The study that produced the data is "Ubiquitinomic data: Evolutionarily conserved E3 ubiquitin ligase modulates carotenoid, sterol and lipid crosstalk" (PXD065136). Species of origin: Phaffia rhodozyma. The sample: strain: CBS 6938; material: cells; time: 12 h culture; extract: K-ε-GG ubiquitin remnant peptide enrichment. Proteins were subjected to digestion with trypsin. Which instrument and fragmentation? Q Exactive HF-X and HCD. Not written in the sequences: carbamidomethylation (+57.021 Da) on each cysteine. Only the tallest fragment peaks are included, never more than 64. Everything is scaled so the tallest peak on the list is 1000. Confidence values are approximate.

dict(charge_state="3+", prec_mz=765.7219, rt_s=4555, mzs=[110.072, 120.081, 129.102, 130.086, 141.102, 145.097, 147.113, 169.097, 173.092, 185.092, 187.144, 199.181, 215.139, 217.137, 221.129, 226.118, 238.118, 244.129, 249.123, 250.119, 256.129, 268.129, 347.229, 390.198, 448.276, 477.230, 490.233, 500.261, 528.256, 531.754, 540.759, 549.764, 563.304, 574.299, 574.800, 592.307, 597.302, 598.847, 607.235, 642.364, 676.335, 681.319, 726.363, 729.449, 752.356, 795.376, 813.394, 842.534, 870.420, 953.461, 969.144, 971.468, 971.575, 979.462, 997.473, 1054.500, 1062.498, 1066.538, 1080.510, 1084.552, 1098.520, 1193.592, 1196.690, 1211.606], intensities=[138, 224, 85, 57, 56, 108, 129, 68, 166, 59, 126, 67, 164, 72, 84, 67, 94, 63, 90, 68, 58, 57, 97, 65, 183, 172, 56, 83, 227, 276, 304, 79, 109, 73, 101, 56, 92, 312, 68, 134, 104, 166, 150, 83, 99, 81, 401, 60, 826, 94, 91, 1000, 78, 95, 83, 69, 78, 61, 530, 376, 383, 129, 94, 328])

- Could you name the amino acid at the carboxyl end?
  The residue is lysine (K).

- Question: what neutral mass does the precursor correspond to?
  2294.144 Da = 3 × (m/z − 1.00728).

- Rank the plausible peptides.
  {"TAAFHPTSPSTIITGSYDTTVK": 0.98}

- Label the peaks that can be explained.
  110.07 (imm(H)), 120.08 (imm(F)), 129.10 (y1-H2O), 130.09 (y1-NH3), 145.10 (a2), 147.11 (y1), 173.09 (b2), 185.09 (int(SP)), 187.14 (int(TI-CO)), 215.14 (int(TI)), 226.12 (b3-H2O), 244.13 (b3), 347.23 (y3), 448.28 (y4), 477.23 (y9-H2O(2+)), 490.23 (b10-H2O(2+)), 500.26 (a5), 528.26 (b5), 540.76 (b11-H2O(2+)), 549.76 (b11(2+)), 563.30 (y5), 597.30 (b12-H2O(2+)), 726.36 (b7), 795.38 (b8-H2O), 813.39 (b8), 870.42 (y8), 953.46 (y9-H2O), 971.47 (y9), 979.46 (b10-H2O), 997.47 (b10), 1066.54 (y10-H2O), 1080.51 (b11-H2O), 1084.55 (y10), 1098.52 (b11), 1193.59 (b12-H2O), 1211.61 (b12)

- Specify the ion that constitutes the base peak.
  The identity of the m/z 971.468 peak is y9: the last 9 residues (TGSYDTTVK), charge 1+.